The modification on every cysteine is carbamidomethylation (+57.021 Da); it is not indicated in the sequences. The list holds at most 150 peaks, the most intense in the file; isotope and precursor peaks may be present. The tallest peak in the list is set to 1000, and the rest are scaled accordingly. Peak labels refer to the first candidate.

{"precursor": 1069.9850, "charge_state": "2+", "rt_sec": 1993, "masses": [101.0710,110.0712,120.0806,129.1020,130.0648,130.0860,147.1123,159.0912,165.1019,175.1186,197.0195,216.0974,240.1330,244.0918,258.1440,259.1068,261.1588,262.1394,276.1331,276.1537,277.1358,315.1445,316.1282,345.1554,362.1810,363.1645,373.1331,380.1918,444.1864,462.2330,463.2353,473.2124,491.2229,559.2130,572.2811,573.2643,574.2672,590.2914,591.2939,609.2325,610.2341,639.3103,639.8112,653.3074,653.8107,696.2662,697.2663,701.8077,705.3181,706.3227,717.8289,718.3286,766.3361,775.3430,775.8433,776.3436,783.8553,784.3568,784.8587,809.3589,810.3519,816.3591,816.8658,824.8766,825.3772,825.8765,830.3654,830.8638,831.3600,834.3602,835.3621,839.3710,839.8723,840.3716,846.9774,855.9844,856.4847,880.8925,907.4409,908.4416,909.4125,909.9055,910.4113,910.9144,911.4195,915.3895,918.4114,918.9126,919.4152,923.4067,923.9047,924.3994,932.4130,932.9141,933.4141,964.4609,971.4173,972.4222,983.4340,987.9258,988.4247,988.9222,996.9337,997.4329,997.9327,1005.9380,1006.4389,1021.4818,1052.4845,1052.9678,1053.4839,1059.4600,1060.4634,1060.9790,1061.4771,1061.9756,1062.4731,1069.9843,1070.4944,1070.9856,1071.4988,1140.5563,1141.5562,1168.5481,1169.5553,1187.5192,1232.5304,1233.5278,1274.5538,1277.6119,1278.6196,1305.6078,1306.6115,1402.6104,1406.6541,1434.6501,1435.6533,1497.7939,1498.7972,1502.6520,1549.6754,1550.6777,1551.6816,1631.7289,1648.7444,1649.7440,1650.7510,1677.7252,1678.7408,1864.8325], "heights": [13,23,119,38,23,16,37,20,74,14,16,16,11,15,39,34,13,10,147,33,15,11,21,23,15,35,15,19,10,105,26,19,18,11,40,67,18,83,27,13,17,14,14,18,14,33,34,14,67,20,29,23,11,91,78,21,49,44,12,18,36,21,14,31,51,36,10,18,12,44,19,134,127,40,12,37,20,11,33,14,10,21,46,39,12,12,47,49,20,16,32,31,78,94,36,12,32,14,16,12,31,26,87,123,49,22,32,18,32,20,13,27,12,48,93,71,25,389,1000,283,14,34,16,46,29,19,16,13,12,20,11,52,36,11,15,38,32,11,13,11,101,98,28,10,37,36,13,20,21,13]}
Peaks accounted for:
m/z 147.11: y1 +K
m/z 276.15: y2 +E
m/z 462.23: y3 +W
m/z 590.29: y4 +Q
m/z 705.32: y5 +D
m/z 834.36: y6 +E
m/z 971.42: y7 +H
m/z 1232.53: y10 +GGF
m/z 1648.74: y13 +PYR
m/z 824.88: y13^2+
m/z 276.13: b2 +FQ
m/z 363.16: b3 +S
m/z 491.22: b4 +Q
m/z 907.44: b7 +PYR
m/z 964.46: b8 +G
m/z 1021.48: b9 +G
m/z 1168.55: b10 +F
m/z 1305.61: b11 +H
m/z 653.31: b11^2+
m/z 1434.65: b12 +E
m/z 717.83: b12^2+
m/z 1549.68: b13 +D
m/z 775.34: b13^2+
m/z 1677.73: b14 +Q
m/z 839.37: b14^2+
m/z 932.41: b15^2+ +W
m/z 996.93: b16^2+ +E
m/z 129.10: y1-H2O
m/z 130.09: y1-NH3
m/z 258.14: y2-H2O
m/z 572.28: y4-H2O
m/z 573.26: y4-NH3
m/z 1631.73: y13-NH3
m/z 259.11: b2-NH3
m/z 345.16: b3-H2O
m/z 473.21: b4-H2O
m/z 766.34: b13-H2O^2+
m/z 830.37: b14-H2O^2+
m/z 830.86: b14-NH3^2+
m/z 923.41: b15-H2O^2+
m/z 923.90: b15-NH3^2+
m/z 987.93: b16-H2O^2+
m/z 988.42: b16-NH3^2+
m/z 1140.56: a10
m/z 1277.61: a11
m/z 1406.65: a12
m/z 1649.74: a14
m/z 1060.98: precursor-H2O^2+
m/z 1061.48: precursor-NH3^2+
m/z 1069.98: precursor^2+
m/z 216.10: internal QS
m/z 244.09: internal DQ
m/z 315.14: internal QW
m/z 316.13: internal WE
m/z 373.13: internal EDQ
m/z 444.19: internal QWE
m/z 559.21: internal EDQW
m/z 101.07: immonium Q
m/z 110.07: immonium H
m/z 120.08: immonium F
m/z 159.09: immonium W
m/z 277.14: b2 isotope
m/z 463.24: y3 isotope
m/z 574.27: y4-NH3 isotope
m/z 591.29: y4 isotope
m/z 653.81: b11^2+ isotope
m/z 706.32: y5 isotope
m/z 718.33: b12^2+ isotope
m/z 775.84: b13^2+ isotope
m/z 776.34: b13^2+ 2nd isotope
m/z 825.38: y13^2+ isotope
m/z 825.88: y13^2+ 2nd isotope
m/z 831.36: b14-NH3^2+ isotope
m/z 835.36: y6 isotope
m/z 839.87: b14^2+ isotope
m/z 840.37: b14^2+ 2nd isotope
m/z 908.44: b7 isotope
m/z 924.40: b15-NH3^2+ isotope
m/z 932.91: b15^2+ isotope
m/z 933.41: b15^2+ 2nd isotope
m/z 972.42: y7 isotope
m/z 988.92: b16-NH3^2+ isotope
m/z 997.43: b16^2+ isotope
m/z 997.93: b16^2+ 2nd isotope
m/z 1061.98: precursor-NH3^2+ isotope
m/z 1062.47: precursor-NH3^2+ 2nd isotope
m/z 1141.56: a10 isotope
m/z 1169.56: b10 isotope
m/z 1233.53: y10 isotope
m/z 1278.62: a11 isotope
m/z 1306.61: b11 isotope
m/z 1435.65: b12 isotope
m/z 1550.68: b13 isotope
m/z 1551.68: b13 2nd isotope
m/z 1650.75: a14 isotope
m/z 1678.74: b14 isotope
Candidates, best first: {"FQSQPYRGGFHEDQWEK": "99%"}
Calculated monoisotopic mass: 2137.9606 Da; Precursor error: -2.4 ppm; Bond coverage: 13 of 16; Protein's organism: Homo sapiens; Precursor neutral mass: 2137.955 Da; Residues the ladder does not order: F1-Q2, P5-R7

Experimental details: Sampled organism(s): Homo sapiens. Experimental condition: strain: HEK293; material: cells; extract: total proteome; method: SILAC labelling; fraction: 07. The peptides result from digestion with trypsin. MS2 fragmentation method: HCD.